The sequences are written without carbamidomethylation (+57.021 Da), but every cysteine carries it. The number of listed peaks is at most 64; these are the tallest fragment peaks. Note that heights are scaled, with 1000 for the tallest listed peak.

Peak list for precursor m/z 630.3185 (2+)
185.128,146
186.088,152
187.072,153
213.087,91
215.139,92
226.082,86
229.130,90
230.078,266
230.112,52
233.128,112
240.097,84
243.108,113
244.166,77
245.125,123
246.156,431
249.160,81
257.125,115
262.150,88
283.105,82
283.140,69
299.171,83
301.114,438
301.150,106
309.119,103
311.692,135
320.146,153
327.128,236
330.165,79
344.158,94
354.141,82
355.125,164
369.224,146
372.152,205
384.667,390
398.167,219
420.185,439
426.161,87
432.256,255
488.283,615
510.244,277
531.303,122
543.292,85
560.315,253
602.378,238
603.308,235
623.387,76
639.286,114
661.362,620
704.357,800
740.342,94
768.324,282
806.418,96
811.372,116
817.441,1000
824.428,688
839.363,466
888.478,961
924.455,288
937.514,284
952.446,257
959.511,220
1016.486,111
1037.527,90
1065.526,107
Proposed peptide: ADNAALTDLEAR (confident)
Modifications: none
Precursor mass error: +5.6 ppm
Explained intensity: 41%
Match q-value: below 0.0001
Protein match: Uncharacterized protein (LMXM_32_3170, E9B4F6)
Protein's organism: Leishmania mexicana
Peaks accounted for: 187.072 (b2), 229.130 (y2-NH3), 246.156 (y2), 257.125 (internal NAA), 283.105 (b3-H2O), 301.114 (b3), 330.165 (internal LTD), 344.158 (a4), 354.141 (b4-H2O), 355.125 (b4-NH3), 372.152 (b4), 426.161 (b5-NH3), 488.283 (y4), 603.308 (y5), 704.357 (y6), 817.441 (y7), 888.478 (y8), 959.511 (y9)

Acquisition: This one is from Leishmania mexicana MHOM/GT/2001/U1103. Sample details: strain: MHOM/GT/2001/U1103 Cas9 T7; material: flagellar skeletons (axonemes) of promastigotes; genotype: parental (Cas9 T7); extract: detergent- and salt-insoluble flagellar skeleton fraction. The proteins underwent trypsin digestion. Precursors were fragmented using HCD; instrument: Q Exactive.